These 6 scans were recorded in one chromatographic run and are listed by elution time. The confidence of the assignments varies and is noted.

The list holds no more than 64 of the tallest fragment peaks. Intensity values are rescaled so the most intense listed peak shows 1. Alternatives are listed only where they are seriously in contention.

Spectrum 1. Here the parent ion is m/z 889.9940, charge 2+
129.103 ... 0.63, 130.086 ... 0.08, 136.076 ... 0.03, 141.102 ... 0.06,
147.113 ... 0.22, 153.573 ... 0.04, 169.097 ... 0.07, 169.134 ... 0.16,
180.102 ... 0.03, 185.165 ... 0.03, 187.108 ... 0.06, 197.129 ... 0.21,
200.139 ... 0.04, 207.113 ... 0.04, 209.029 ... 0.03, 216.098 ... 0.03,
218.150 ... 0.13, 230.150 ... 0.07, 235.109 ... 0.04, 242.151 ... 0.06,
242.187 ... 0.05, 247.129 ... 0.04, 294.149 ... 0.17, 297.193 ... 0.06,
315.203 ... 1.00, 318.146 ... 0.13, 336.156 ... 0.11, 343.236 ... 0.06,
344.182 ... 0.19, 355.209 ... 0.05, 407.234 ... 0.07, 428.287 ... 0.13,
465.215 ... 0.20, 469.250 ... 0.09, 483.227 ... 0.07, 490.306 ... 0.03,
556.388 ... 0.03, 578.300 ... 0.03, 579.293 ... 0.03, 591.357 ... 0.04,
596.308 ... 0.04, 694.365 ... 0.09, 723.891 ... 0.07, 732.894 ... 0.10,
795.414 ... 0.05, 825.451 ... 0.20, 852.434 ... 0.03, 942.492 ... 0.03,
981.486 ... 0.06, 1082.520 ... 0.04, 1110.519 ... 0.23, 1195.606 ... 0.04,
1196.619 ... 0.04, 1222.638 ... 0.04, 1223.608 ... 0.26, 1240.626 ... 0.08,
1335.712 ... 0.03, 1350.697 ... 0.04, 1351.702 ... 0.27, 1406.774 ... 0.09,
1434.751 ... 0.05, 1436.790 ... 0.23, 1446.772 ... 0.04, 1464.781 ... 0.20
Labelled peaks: [(147.113, "y1"), (218.150, "y2"), (315.203, "y3"), (428.287, "y4"), (556.388, "y5"), (355.209, "b3"), (469.250, "b4"), (694.365, "b6"), (795.414, "b7"), (852.434, "b8"), (981.486, "b9"), (1110.519, "b10"), (1223.608, "b11"), (1351.702, "b12"), (1464.781, "b13"), (732.894, "b13++"), (129.103, "y1-H2O"), (130.086, "y1-NH3"), (200.139, "y2-H2O"), (297.193, "y3-H2O"), (1406.774, "y13-H2O"), (1446.772, "b13-H2O"), (723.891, "b13-H2O++"), (1082.520, "a10"), (1195.606, "a11"), (1436.790, "a13"), (141.102, "internal PA-CO"), (169.097, "internal PA"), (242.187, "internal IK"), (1196.619, "a11 iso1")]
Proposed peptides:
- [Formyl]-IGRNPQTGEEIKIPAK (80%)

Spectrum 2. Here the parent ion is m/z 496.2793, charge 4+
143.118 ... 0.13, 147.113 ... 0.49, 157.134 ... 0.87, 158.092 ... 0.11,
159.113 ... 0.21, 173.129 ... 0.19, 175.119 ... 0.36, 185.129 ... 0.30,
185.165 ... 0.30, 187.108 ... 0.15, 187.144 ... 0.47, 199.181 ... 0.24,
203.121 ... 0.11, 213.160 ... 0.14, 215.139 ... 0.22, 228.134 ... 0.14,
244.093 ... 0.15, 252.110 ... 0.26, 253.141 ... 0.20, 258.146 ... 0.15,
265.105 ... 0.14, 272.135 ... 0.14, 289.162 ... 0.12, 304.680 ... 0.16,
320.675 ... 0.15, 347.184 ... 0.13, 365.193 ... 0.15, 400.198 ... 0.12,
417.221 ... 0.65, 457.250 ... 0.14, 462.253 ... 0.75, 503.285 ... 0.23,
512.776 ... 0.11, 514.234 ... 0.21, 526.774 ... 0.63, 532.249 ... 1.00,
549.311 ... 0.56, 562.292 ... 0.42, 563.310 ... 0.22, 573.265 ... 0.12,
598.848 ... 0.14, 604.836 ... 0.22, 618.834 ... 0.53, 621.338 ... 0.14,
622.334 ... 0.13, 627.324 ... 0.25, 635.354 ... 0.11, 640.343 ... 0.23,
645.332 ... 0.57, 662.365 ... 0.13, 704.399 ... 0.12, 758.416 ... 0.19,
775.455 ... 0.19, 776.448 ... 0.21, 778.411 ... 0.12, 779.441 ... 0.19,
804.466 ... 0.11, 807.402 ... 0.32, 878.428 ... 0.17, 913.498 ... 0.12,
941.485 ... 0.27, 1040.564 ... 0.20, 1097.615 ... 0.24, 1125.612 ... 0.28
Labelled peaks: [(175.119, "y1"), (289.162, "y2"), (417.221, "y3"), (532.249, "y4"), (645.332, "y5"), (758.416, "y6"), (627.324, "y11++"), (185.129, "b2"), (1125.612, "b10"), (563.310, "b10++"), (158.092, "y1-NH3"), (272.135, "y2-NH3"), (400.198, "y3-NH3"), (514.234, "y4-H2O"), (157.134, "a2"), (1097.615, "a10")]
Proposed peptides:
- AIYKRPED[Dehydrated]GIVLIDQNR (65%)
- AIYKRPE[Dehydrated]DGIVLIDQNR (20%)
These differ only in where the modification sits.

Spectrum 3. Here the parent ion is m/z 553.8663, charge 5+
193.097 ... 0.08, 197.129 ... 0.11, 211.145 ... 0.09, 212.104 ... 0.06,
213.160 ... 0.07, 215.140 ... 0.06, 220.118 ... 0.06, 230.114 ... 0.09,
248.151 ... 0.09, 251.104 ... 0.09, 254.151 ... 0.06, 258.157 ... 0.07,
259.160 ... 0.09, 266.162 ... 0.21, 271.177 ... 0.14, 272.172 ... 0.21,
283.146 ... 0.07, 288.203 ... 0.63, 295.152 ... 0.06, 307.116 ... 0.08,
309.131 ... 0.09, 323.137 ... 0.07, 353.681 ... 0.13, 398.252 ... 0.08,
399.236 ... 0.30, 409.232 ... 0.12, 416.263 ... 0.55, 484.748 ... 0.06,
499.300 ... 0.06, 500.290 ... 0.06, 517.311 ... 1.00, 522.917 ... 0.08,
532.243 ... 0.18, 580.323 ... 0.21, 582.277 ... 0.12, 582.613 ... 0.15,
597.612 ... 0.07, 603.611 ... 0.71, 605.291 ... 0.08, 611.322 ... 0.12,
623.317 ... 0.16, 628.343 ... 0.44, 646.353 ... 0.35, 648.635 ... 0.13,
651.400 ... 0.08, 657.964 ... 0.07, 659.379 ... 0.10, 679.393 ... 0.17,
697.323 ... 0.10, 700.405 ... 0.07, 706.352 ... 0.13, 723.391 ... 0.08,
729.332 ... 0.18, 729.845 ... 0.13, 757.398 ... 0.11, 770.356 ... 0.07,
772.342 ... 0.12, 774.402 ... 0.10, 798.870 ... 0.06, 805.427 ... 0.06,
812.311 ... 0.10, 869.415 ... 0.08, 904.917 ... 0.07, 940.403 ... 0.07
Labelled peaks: [(288.203, "y2"), (416.263, "y3"), (517.311, "y4"), (259.160, "y4++"), (646.353, "y5"), (266.162, "b2"), (623.317, "b5"), (770.356, "b6"), (869.415, "b7"), (729.332, "b12++"), (532.243, "b13+++"), (904.917, "b15++"), (603.611, "b15+++"), (657.964, "b16+++"), (271.177, "y2-NH3"), (398.252, "y3-H2O"), (399.236, "y3-NH3"), (499.300, "y4-H2O"), (500.290, "y4-NH3"), (628.343, "y5-H2O"), (248.151, "b2-H2O"), (706.352, "b6-CH4SO"), (805.427, "b7-CH4SO"), (212.104, "internal TQ-H2O"), (230.114, "internal TQ")]
Proposed peptides:
- HKLEDM[Oxidation]VKDSEEHVDYFETQLR with an M+1 precursor (99%)

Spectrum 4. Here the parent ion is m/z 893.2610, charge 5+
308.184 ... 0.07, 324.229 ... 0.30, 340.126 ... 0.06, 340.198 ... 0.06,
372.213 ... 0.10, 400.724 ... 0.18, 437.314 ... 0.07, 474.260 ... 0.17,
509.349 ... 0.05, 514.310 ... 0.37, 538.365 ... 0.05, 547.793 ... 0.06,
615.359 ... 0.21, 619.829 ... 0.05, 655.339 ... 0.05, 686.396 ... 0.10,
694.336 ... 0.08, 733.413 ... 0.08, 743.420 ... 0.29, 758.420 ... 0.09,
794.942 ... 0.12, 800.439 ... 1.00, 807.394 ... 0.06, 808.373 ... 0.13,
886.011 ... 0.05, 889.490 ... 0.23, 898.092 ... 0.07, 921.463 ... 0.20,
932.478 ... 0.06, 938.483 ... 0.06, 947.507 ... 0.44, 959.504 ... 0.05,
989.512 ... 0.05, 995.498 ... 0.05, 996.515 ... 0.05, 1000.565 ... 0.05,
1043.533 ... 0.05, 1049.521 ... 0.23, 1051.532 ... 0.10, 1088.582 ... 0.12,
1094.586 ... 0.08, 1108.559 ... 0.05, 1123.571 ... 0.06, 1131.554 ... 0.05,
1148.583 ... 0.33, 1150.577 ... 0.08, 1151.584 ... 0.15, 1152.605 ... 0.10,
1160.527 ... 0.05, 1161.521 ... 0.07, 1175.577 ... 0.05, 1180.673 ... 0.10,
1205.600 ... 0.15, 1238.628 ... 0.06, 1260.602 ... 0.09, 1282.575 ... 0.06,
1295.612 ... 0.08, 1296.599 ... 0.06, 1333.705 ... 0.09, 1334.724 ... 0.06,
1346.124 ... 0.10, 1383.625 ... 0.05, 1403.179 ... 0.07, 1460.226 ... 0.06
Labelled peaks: [(514.310, "y4"), (615.359, "y5"), (308.184, "y5++"), (686.396, "y6"), (743.420, "y7"), (372.213, "y7++"), (800.439, "y8"), (400.724, "y8++"), (947.507, "y9"), (474.260, "y9++"), (1094.586, "y10"), (547.793, "y10++"), (1238.628, "y12"), (655.339, "y13++"), (1295.612, "y24++"), (1346.124, "y25++"), (694.336, "b5"), (808.373, "b6"), (921.463, "b7"), (1049.521, "b8"), (1148.583, "b9"), (1205.600, "b10"), (1333.705, "b11"), (1131.554, "b9-NH3"), (324.229, "internal PLL"), (340.198, "internal PNK"), (437.314, "internal PLLL"), (538.365, "internal PLLLT")]
Proposed peptides:
- LEWQHNIQVGKPLLLTAGYQFREEQGDASGFFGGATPNKR with an M+2 precursor (90%)

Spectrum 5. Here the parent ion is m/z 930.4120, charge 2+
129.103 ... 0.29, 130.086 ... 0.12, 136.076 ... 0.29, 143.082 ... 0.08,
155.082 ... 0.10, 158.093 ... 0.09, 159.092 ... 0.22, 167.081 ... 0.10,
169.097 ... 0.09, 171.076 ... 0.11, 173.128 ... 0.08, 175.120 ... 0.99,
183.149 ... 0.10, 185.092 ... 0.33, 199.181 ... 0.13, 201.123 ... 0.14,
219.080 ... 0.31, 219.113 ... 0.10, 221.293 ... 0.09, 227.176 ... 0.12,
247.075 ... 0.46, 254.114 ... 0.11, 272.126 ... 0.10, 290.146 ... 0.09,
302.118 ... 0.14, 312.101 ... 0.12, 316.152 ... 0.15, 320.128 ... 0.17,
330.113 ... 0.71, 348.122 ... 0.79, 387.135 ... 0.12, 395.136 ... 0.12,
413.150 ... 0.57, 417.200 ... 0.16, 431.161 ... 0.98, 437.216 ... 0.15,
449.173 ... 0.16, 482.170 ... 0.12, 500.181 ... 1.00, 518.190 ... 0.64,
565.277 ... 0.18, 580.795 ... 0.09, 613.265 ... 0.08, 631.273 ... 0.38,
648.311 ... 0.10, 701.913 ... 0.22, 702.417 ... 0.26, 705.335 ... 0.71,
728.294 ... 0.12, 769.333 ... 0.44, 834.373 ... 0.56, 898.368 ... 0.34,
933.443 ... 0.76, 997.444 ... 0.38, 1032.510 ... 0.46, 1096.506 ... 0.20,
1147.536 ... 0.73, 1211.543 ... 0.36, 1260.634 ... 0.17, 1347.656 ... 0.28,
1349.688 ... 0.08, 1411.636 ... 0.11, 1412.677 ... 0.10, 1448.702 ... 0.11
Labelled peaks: [(175.120, "y1"), (290.146, "y2"), (437.216, "y3"), (565.277, "y4"), (769.333, "y6"), (898.368, "y7"), (997.444, "y8"), (1096.506, "y9"), (1211.543, "y10"), (1411.636, "y12"), (247.075, "b2"), (348.122, "b3"), (449.173, "b4"), (158.093, "y1-NH3"), (648.311, "y5-CH4SO"), (705.335, "y6-CH4SO"), (834.373, "y7-CH4SO"), (933.443, "y8-CH4SO"), (1032.510, "y9-CH4SO"), (1147.536, "y10-CH4SO"), (1260.634, "y11-CH4SO"), (1347.656, "y12-CH4SO"), (1448.702, "y13-CH4SO"), (330.113, "b3-H2O"), (431.161, "b4-H2O"), (518.190, "b5-H2O"), (631.273, "b6-H2O"), (219.080, "a2"), (320.128, "a3"), (173.128, "internal SL-CO"), (201.123, "internal SL"), (316.152, "internal SLD"), (417.200, "internal TSLD")]
Proposed peptides:
- [Formyl]-SMTTSLDVVEGM[Oxidation]QFDR (90%)

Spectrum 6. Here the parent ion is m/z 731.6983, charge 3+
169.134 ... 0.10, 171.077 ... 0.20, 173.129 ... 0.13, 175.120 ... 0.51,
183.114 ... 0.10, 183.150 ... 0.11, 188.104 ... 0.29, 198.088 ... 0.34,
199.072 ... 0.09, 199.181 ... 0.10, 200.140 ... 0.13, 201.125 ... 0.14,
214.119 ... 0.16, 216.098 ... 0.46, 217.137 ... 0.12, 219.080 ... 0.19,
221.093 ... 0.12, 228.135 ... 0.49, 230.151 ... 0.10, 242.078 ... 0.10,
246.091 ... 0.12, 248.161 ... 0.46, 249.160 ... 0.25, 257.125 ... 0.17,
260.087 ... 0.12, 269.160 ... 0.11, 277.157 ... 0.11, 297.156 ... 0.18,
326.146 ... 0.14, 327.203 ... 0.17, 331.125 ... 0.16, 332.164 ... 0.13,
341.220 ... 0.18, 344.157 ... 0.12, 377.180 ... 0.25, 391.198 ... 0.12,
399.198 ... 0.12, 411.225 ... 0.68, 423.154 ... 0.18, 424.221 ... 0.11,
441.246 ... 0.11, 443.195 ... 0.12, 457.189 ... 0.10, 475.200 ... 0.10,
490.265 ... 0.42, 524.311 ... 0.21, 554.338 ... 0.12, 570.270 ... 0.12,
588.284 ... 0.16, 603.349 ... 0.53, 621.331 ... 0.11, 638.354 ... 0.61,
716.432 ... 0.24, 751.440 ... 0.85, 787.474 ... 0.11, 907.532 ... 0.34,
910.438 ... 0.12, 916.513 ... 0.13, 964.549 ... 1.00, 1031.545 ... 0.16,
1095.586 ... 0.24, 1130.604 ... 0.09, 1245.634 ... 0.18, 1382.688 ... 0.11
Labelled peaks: [(175.120, "y1"), (377.180, "y3"), (490.265, "y4"), (603.349, "y5"), (716.432, "y6"), (787.474, "y7"), (916.513, "y8"), (1031.545, "y9"), (1130.604, "y10"), (1245.634, "y11"), (1382.688, "y12"), (216.098, "b2"), (198.088, "b2-H2O"), (199.072, "b2-NH3"), (297.156, "b3-H2O"), (188.104, "a2")]
Proposed peptides:
- NTVFM[Oxidation]VTHDVDEAILLSDR with an M+2 precursor (99%)

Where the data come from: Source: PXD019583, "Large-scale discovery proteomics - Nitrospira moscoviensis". The biological source of the sample is Nitrospira moscoviensis. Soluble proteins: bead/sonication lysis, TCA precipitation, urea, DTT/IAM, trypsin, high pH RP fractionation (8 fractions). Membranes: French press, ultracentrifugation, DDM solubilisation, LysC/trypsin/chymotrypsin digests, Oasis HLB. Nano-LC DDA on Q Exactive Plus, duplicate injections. Experimental condition: strain: M-1; genome: NZ_CP011801.1; material: cells; medium: NOB mineral salts medium with nitrite; setting: membrane bioreactor, steady state; extract: membrane protein fraction (DDM solubilised). The protein sample was treated with trypsin for digestion.